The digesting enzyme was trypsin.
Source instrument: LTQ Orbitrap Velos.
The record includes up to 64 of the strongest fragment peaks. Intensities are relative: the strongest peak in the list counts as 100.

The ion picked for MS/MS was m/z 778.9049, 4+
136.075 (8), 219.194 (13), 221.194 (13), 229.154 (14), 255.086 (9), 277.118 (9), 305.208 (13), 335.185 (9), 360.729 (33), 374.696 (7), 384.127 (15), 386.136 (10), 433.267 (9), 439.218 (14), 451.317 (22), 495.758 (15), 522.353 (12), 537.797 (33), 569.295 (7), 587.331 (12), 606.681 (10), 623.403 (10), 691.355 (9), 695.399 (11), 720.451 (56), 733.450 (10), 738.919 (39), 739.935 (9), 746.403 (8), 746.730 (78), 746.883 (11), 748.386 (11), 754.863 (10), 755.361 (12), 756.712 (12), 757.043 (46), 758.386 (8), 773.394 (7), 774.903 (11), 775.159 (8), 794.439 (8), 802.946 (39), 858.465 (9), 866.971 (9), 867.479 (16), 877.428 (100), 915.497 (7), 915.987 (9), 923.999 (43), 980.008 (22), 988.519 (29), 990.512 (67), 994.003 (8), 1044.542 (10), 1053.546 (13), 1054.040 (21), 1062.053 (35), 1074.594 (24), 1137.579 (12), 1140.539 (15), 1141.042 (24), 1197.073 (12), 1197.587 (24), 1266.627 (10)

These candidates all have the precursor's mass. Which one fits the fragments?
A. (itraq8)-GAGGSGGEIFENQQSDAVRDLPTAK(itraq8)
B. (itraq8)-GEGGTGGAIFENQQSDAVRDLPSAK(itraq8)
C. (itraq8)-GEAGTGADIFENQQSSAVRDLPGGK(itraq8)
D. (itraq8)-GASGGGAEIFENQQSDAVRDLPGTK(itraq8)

Selected: A, (itraq8)-GAGGSGGEIFENQQSDAVRDLPTAK(itraq8).

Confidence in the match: 99%
Annotated peaks: 277.118 int. FE | 360.729 y4^2 | 433.267 b2 | 451.317 y1 | 522.353 y2 | 623.403 y3 | 691.355 b6 | 695.399 y10^2 | 720.451 y4 | 738.919 y11^2 | 748.386 b7 | 794.439 y12-17^2 | 802.946 y12^2 | 858.465 y13-17^2 | 866.971 y13^2 | 867.479 y13^2 M+1 | 877.428 b8 | 915.497 y14-17^2 | 923.999 y14^2 | 980.008 y15-17^2 | 988.519 y15^2 | 990.512 b9 | 1053.546 y16-17^2 | 1054.040 y16-17^2 M+1 | 1062.053 y16^2 | 1137.579 b10 | 1140.539 b20^2 | 1141.042 b20^2 M+1 | 1197.073 b21^2 | 1266.627 b11